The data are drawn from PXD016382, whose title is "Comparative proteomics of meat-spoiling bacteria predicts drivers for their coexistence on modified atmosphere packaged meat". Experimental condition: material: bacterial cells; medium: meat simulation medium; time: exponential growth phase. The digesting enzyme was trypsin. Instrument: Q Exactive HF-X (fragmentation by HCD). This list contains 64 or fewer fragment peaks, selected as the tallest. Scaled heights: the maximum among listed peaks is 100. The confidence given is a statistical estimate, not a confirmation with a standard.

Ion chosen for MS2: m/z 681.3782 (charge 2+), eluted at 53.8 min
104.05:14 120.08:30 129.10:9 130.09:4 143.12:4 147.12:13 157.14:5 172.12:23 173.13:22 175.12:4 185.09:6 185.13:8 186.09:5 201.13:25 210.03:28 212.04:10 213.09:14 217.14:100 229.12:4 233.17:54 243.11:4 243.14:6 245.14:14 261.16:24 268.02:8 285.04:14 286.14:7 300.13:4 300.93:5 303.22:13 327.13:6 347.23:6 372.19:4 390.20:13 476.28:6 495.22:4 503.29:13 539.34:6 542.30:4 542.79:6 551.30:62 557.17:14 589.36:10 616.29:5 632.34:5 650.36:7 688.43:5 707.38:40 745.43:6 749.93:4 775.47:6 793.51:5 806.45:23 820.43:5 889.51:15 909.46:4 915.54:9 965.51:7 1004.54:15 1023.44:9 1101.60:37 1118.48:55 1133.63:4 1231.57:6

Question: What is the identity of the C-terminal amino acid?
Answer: K (lysine).

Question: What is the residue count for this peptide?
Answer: Length: 12 residues.

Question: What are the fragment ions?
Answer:
- 147.12: y1
- 347.23: y3
- 476.28: y4
- 589.36: y5
- 688.43: y6
- 775.47: y7
- 889.51: y8
- 1004.54: y9
- 1101.60: y10
- 551.30: y10²⁺
- 261.16: b2
- 129.10: y1-H2O
- 130.09: y1-NH3
- 542.30: y10-H2O²⁺
- 542.79: y10-NH3²⁺
- 233.17: a2
- 327.13: int(PDN)
- 120.08: Imm-F

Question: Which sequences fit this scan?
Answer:
1. FIPDNSVLESLK - 99%

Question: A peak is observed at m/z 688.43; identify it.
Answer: It is y6 at m/z 688.43: the last 6 residues (VLESLK), charge 1+.

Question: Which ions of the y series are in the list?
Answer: y1, y3, y4, y5, y6, y7, y8, y9 and y10.

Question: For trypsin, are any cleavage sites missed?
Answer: The peptide contains none.